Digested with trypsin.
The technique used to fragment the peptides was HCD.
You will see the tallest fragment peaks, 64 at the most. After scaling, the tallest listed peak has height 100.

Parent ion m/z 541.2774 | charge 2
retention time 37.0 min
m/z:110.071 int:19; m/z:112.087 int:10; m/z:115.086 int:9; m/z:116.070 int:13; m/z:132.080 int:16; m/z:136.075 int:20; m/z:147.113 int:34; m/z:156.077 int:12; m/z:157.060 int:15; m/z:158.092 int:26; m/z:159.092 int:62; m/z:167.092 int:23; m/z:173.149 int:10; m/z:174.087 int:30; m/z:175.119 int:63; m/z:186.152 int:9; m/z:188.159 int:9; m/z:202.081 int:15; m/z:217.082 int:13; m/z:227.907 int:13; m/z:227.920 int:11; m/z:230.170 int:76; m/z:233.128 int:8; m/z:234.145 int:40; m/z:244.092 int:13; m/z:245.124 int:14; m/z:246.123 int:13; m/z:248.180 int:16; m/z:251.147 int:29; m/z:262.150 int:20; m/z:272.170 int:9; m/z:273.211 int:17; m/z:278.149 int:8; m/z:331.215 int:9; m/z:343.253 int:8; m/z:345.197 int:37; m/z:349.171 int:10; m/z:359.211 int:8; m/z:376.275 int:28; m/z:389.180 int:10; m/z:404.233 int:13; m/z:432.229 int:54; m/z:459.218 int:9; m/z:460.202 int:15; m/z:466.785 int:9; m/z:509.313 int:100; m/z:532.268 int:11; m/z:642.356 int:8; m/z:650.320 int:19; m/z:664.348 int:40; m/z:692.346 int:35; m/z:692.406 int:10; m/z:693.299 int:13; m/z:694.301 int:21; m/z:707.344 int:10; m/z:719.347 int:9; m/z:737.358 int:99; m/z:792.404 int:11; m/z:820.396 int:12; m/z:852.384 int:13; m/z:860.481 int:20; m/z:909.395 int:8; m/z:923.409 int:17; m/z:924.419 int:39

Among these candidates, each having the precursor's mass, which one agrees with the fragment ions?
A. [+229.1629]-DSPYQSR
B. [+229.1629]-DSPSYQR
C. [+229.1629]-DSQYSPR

Candidate A. A count of matched b and y ions gives 8 for A, 5 for B and 6 for C.

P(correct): 95%
Fragment annotation: 112.09 is immonium R-17; 136.08 is immonium Y; 158.09 is y1-17; 175.12 is y1; 230.17 is whole tag; 245.12 is y2-17; 262.15 is y2; 345.20 is b1; 389.18 is int PYQ; 404.23 is a2; 432.23 is b2; 532.27 is parent-18^2+; 650.32 is y5; 664.35 is a4; 692.35 is b4; 719.35 is y6-18; 737.36 is y6; 792.40 is a5; 820.40 is b5